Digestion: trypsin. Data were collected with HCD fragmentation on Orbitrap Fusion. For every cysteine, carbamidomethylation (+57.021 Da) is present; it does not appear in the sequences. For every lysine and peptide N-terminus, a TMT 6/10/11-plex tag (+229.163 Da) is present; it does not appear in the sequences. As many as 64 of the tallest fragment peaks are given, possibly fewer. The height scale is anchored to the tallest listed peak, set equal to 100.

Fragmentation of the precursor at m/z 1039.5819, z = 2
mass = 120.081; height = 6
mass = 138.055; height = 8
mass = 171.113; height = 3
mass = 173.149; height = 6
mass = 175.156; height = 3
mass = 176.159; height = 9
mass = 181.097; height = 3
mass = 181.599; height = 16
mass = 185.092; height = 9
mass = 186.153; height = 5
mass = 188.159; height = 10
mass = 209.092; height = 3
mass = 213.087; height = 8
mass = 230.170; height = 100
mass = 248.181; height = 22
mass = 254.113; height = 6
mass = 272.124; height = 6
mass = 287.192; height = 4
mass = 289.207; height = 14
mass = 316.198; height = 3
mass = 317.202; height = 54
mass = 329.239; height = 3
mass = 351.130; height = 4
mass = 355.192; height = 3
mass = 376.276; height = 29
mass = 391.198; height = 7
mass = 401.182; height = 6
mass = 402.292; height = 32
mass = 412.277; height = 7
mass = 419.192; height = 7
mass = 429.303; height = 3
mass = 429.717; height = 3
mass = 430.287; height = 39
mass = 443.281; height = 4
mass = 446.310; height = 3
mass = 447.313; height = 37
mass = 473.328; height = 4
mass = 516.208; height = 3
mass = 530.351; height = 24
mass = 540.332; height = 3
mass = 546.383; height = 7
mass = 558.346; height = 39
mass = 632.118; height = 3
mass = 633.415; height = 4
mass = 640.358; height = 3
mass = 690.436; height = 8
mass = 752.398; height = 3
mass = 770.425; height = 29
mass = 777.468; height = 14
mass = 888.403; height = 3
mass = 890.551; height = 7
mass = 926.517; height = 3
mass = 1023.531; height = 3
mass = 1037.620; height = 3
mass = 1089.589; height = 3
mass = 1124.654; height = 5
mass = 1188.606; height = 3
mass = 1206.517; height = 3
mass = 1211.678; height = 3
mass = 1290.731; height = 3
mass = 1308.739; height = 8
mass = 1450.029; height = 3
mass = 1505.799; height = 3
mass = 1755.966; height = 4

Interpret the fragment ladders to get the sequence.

Precursor: m/z 1039.5819; charge: 2+; neutral mass: 2077.149 Da.

From a start of water plus a proton (19.018), the y ions read from the C-terminal end:
y1 376.276: +357.258 = K(+229.16)
y2 447.313: +71.037 = A
y3 546.383: +99.070 = V
y4 633.415: +87.032 = S
y5 690.436: +57.021 = G
y6 777.468: +87.032 = S
y7 890.551: +113.083 = L/I
y8 1037.620: +147.069 = F
y9 1124.654: +87.034 = S
y10 1211.678: +87.024 = S
y11 1308.739: +97.061 = P
From the last y ion to the intact peptide (MH+): 769.42 = a gap that this step does not resolve

Here is the b series, read from the N-terminus and starting from a proton (1.007):
b1 317.202: +316.195 = S with the terminal +229.16
b2 430.287: +113.085 = L/I
b3 558.346: +128.059 = Q
b5 770.425: +212.079 = possibly D + P
b? 1188.606: +418.181 = a gap that this step does not resolve

Reading, N- to C-terminus: SLQ[212.079]PSSFLSGSVAK (unresolved stretches are given as masses). Leu and Ile weigh the same, so both are written L.

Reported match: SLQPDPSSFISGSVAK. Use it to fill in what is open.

212.079 Da is PD, whose residues add up to 212.080.
Whole peptide: calculated 2077.146 Da, measured 2077.149.

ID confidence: confident
Peaks accounted for: intact tag (230.17); b1 (317.20); b3 (558.35); b2 (430.29); y2 (447.31); a2 (402.29); b5 (770.43); y1 (376.28); a3 (530.35); a1 (289.21); y6 (777.47); PS internal (185.09); y11 (1308.74); y5 (690.44); PD internal (213.09); b2-H2O (412.28); PSSF internal (419.19); y7 (890.55); y3 (546.38); imm(F) (120.08); PSS internal (272.12); PSS-H2O internal (254.11); y9 (1124.65); y4 (633.42); b8-H2O (1023.53); y10 (1211.68); y11-H2O (1290.73); b3-H2O (540.33); b9 (1188.61); y8 (1037.62); y2-H2O (429.30); y13-NH3++ (752.40); VA internal (171.11)